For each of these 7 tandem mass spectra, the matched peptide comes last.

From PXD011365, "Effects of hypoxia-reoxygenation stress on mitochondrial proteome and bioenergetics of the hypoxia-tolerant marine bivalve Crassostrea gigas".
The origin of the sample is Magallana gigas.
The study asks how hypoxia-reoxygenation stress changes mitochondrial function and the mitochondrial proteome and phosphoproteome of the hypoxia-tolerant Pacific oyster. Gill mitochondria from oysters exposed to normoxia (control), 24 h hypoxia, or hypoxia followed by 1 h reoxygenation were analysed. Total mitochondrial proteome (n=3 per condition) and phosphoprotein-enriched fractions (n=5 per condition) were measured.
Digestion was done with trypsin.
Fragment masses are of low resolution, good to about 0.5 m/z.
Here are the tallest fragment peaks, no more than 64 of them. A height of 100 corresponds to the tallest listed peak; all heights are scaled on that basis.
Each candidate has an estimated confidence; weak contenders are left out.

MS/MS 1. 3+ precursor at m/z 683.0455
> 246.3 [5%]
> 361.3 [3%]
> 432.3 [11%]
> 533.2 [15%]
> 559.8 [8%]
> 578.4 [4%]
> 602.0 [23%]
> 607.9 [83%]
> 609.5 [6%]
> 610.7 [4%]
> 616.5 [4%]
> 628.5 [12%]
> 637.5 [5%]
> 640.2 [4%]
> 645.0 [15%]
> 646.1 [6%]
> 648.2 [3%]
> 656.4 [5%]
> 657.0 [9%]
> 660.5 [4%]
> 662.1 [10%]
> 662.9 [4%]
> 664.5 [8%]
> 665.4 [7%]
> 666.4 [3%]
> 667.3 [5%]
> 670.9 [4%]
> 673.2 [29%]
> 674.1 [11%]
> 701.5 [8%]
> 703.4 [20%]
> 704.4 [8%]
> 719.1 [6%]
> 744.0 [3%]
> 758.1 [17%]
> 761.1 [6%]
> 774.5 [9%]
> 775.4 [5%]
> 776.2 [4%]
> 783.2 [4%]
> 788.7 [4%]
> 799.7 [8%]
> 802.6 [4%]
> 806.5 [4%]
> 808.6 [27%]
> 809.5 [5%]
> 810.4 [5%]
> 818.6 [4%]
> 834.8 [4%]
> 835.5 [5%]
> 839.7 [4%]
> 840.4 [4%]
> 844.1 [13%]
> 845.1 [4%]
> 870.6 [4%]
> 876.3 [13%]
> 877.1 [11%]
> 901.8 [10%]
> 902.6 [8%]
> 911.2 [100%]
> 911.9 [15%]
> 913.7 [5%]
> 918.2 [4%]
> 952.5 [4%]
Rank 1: IIPIDDHIGVSIAGLTADAR (high)
Mods: none
Calculated mass: 2046.1110 Da
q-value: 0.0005
Measured neutral mass: 2046.115 Da
Peaks accounted for: 246.3: y2; 361.3: y3; 432.3: y4; 533.2: y5; 703.4: y7; 774.5: y8; 911.2: y18^2+; 607.9: y18^3+; 667.3: b6; 637.5: b12^2+; 673.2: b13^2+; 701.5: b14^2+; 758.1: b15^2+; 808.6: b16^2+; 844.1: b17^2+; 901.8: b18^2+; 628.5: b12-H2O^2+ or y6-H2O; 704.4: y7 13C; 775.4: y8 13C

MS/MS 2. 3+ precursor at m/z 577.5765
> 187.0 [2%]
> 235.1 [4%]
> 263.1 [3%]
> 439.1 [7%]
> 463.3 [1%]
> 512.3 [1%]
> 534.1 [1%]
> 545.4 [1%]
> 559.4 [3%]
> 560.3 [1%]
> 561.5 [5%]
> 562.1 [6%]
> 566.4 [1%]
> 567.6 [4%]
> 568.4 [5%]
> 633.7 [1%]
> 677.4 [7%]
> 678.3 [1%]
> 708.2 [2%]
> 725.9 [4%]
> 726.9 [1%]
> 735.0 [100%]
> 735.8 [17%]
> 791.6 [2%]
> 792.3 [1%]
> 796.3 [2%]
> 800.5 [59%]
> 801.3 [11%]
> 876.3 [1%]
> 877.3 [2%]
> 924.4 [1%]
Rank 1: MMDSDQVQYEHGYK (very high)
Mods: none
Calculated mass: 1729.7076 Da
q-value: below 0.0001
Taxon: Magallana gigas
Measured neutral mass: 1729.708 Da
Peaks accounted for: 924.4: y7; 677.4: y11^2+; 735.0: y12^2+; 800.5: y13^2+; 263.1: b2; 708.2: b6; 725.9: y12-H2O^2+; 562.1: b5-H2O; 235.1: a2

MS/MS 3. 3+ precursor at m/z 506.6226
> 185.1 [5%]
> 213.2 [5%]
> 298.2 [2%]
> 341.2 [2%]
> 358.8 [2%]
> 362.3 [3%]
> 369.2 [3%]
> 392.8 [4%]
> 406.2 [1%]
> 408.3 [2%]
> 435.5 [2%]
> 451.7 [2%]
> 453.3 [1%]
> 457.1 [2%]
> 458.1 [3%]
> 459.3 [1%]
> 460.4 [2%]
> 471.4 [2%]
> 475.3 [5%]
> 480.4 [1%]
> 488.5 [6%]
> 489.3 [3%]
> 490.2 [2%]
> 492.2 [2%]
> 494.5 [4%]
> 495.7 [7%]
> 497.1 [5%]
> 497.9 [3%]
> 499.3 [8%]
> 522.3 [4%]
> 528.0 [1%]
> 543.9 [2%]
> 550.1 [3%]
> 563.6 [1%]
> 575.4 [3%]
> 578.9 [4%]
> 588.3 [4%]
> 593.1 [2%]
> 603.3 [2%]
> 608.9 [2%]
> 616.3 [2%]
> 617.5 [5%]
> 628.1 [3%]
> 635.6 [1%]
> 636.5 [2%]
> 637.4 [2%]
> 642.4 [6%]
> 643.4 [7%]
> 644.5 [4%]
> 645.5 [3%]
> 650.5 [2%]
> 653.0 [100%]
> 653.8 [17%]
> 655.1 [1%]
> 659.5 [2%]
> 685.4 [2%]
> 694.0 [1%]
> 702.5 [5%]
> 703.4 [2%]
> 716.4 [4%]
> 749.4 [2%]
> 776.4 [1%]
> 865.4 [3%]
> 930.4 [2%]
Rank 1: ISSSQISVQLLNTK (high)
Mods: none
Calculated mass: 1516.8461 Da
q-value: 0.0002
Measured neutral mass: 1516.846 Da
Peaks accounted for: 362.3: y3; 475.3: y4; 716.4: y6; 522.3: b10^2+; 578.9: b11^2+

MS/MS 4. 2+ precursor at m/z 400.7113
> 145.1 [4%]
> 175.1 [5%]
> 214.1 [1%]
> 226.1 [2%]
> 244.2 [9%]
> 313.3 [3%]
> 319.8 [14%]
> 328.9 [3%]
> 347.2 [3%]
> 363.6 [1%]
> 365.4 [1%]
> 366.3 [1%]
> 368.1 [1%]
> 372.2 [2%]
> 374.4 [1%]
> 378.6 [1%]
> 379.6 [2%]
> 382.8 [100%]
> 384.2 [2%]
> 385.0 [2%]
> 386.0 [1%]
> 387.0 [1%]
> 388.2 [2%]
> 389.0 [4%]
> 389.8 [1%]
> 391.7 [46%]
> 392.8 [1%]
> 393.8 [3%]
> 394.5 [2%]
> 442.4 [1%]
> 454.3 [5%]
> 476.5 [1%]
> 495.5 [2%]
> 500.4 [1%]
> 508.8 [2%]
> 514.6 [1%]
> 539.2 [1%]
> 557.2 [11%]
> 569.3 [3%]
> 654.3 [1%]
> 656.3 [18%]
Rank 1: GSSDPIPK (very high)
Mods: none
Calculated mass: 799.4076 Da
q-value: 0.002
Taxon: Magallana gigas
Measured neutral mass: 799.408 Da
Peaks accounted for: 244.2: y2; 454.3: y4; 569.3: y5; 656.3: y6; 328.9: y6^2+; 145.1: b2; 347.2: b4; 557.2: b6; 319.8: y6-H2O^2+; 391.7: precursor-H2O^2+

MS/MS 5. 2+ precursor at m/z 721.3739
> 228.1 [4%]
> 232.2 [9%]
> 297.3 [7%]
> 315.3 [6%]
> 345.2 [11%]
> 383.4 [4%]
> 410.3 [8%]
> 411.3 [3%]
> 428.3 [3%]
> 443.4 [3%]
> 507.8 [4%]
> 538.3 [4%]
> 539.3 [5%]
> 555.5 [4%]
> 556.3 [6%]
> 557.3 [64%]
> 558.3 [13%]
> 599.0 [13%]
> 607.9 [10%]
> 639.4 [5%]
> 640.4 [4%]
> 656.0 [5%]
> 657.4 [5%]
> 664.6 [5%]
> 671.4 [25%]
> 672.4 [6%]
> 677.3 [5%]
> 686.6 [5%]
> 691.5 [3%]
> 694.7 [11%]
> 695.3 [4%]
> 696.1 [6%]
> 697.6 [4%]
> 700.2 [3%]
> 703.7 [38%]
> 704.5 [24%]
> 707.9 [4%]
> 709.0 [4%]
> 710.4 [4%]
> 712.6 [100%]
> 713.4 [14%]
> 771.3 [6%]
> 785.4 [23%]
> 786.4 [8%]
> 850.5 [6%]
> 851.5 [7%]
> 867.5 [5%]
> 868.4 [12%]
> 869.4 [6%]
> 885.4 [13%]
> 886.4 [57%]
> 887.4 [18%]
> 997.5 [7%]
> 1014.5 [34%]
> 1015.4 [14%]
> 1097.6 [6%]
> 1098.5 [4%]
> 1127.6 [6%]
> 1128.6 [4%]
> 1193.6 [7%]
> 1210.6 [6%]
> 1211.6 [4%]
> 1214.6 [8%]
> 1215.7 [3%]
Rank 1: LNSLQTNNPDLGR (very high)
Mods: none
Calculated mass: 1440.7321 Da
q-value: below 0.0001
Taxon: Magallana gigas
Measured neutral mass: 1440.733 Da
Peaks accounted for: 232.2: y2; 345.2: y3; 557.3: y5; 671.4: y6; 785.4: y7; 886.4: y8; 1014.5: y9; 507.8: y9^2+; 1127.6: y10; 1214.6: y11; 607.9: y11^2+; 228.1: b2; 315.3: b3; 428.3: b4; 556.3: b5; 657.4: b6; 771.3: b7; 885.4: b8; 1097.6: b10; 1210.6: b11; 997.5: y9-NH3; 599.0: y11-H2O^2+; 297.3: b3-H2O; 410.3: b4-H2O; 538.3: b5-H2O; 639.4: b6-H2O; 867.5: b8-H2O; 1193.6: b11-NH3; 868.4: b8-NH3 or y8-H2O; 712.6: precursor-H2O^2+; 558.3: y5 13C; 672.4: y6 13C; 786.4: y7 13C; 887.4: y8 13C; 1015.4: y9 13C; 1098.5: b10 13C; 1128.6: y10 13C; 1211.6: b11 13C; 1215.7: y11 13C

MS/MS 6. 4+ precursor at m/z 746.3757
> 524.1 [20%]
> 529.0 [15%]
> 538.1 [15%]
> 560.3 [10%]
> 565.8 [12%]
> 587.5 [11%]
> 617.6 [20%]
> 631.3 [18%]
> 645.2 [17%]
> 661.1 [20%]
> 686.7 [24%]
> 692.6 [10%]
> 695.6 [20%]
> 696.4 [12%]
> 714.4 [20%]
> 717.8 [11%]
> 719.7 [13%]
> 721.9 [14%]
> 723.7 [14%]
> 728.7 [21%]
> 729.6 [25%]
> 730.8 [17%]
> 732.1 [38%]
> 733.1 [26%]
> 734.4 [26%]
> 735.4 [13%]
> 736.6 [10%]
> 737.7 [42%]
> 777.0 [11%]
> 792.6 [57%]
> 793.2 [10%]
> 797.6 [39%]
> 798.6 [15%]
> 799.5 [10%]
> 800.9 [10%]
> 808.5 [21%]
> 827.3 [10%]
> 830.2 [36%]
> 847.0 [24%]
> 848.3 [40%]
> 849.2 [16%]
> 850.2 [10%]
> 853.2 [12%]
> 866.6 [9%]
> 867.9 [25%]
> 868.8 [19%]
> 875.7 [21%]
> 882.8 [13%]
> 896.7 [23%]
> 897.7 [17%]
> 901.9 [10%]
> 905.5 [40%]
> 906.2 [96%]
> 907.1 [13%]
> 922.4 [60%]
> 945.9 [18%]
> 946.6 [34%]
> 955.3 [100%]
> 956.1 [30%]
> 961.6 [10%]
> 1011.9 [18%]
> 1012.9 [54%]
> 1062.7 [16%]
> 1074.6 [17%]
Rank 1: VKEFQVETIVDTLC[+57.0215]SNMISDKEQLR (high)
Mods: carbamidomethylation on C14
Calculated mass: 2981.4838 Da
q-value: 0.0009
Measured neutral mass: 2981.474 Da
Peaks accounted for: 797.6: y13^2+; 848.3: y14^2+; 905.5: y15^2+; 955.3: y16^2+; 961.6: b8; 1074.6: b9; 587.5: b10^2+; 695.6: b12^2+; 875.7: b15^2+ or y7

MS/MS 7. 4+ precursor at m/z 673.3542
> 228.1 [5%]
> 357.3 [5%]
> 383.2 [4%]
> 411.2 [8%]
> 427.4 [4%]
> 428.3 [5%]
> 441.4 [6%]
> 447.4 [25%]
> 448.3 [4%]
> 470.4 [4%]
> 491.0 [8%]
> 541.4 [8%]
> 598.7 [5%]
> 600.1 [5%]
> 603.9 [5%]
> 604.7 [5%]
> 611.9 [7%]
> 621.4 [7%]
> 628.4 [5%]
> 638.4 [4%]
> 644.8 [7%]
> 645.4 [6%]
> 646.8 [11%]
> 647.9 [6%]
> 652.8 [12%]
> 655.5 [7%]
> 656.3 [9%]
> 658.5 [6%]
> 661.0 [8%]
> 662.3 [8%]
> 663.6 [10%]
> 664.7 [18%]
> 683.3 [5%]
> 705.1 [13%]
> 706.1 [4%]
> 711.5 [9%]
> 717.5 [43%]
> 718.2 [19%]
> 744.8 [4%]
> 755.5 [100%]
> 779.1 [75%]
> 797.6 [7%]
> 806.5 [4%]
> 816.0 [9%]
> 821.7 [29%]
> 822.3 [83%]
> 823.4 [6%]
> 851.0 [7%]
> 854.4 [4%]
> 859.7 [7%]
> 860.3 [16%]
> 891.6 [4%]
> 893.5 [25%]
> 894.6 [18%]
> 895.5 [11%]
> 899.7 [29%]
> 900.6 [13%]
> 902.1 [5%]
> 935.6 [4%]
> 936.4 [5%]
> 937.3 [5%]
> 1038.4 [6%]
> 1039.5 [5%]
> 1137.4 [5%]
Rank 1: LNEALEC[+57.0215]NPLKPVYGVPLEEHLR (very high)
Mods: carbamidomethylation on C7
Calculated mass: 2689.3898 Da
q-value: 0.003
Measured neutral mass: 2689.388 Da
Peaks accounted for: 683.3: y5; 893.5: y7; 447.4: y7^2+; 656.3: y11^2+; 705.1: y12^2+; 717.5: y18^3+; 755.5: y19^3+; 779.1: y20^3+; 228.1: b2; 357.3: b3; 428.3: b4; 541.4: b5; 821.7: b14^2+; 899.7: b16^2+; 411.2: b4-NH3